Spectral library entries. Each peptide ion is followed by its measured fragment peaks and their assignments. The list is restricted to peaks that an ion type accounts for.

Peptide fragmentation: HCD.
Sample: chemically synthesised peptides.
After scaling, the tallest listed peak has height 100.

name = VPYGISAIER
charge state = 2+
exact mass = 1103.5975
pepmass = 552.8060
1. mz: 136.08; RelativeIntensity: 4; ann: Imm-Y
2. mz: 157.13; RelativeIntensity: 1; ann: AI-CO internal
3. mz: 169.13; RelativeIntensity: 8; ann: a2
4. mz: 175.12; RelativeIntensity: 2; ann: y1
5. mz: 185.13; RelativeIntensity: 2; ann: AI internal
6. mz: 197.13; RelativeIntensity: 11; ann: b2
7. mz: 233.13; RelativeIntensity: 7; ann: PY-CO internal
8. mz: 261.12; RelativeIntensity: 6; ann: PY internal
9. mz: 318.14; RelativeIntensity: 3; ann: PYG internal
10. mz: 360.19; RelativeIntensity: 3; ann: b3
11. mz: 417.21; RelativeIntensity: 2; ann: b4
12. mz: 431.23; RelativeIntensity: 3; ann: PYGI internal
13. mz: 454.75; RelativeIntensity: 3; ann: y8++
14. mz: 488.28; RelativeIntensity: 3; ann: y4
15. mz: 494.27; RelativeIntensity: 1; ann: y9-H2O++
16. mz: 502.30; RelativeIntensity: 2; ann: a5
17. mz: 503.27; RelativeIntensity: 100; ann: y9++
18. mz: 530.30; RelativeIntensity: 2; ann: b5
19. mz: 543.80; RelativeIntensity: 1; ann: prec-H2O++
20. mz: 575.31; RelativeIntensity: 17; ann: y5
21. mz: 688.40; RelativeIntensity: 4; ann: y6
22. mz: 745.42; RelativeIntensity: 25; ann: y7
23. mz: 908.48; RelativeIntensity: 25; ann: y8
24. mz: 1005.54; RelativeIntensity: 5; ann: y9
//
How sure: 0.99